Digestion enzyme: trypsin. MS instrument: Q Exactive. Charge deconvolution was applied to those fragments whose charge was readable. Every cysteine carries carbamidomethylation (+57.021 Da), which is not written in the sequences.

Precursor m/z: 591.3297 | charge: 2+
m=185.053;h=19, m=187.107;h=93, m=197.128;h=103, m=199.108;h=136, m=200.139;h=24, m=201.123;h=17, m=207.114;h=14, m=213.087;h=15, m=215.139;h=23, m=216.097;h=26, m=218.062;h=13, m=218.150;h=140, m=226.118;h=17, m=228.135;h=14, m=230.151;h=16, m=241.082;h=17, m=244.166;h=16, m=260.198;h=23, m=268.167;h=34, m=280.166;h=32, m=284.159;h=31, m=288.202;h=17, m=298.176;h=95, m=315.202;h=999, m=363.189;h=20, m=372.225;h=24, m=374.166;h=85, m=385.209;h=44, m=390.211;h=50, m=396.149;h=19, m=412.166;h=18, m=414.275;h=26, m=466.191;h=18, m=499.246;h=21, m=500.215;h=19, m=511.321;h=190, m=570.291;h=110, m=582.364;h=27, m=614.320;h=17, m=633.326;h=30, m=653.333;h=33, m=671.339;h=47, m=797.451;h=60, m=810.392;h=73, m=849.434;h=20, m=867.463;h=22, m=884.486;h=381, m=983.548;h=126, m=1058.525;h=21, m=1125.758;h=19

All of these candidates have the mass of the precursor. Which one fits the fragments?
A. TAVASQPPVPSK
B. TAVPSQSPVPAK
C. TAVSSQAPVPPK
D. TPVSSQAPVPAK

Which one? D, TPVSSQAPVPAK.

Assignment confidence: 99%
Annotated peaks: int VS at 187.107 | int PV at 197.128 | b2 at 199.108 | y2-H2O at 200.139 | y2-NH3 at 201.123 | int SQ at 216.097 | y2 at 218.150 | int APV at 268.167 | b3-H2O at 280.166 | int PVS at 284.159 | b3 at 298.176 | y3 at 315.202 | int SSQA at 374.166 | b4 at 385.209 | y4 at 414.275 | y5 at 511.321 | int PVSSQA at 570.291 | y6 at 582.364 | b7-H2O at 653.333 | b7 at 671.339 | y8 at 797.451 | b9-H2O at 849.434 | b9 at 867.463 | y9 at 884.486 | y10 at 983.548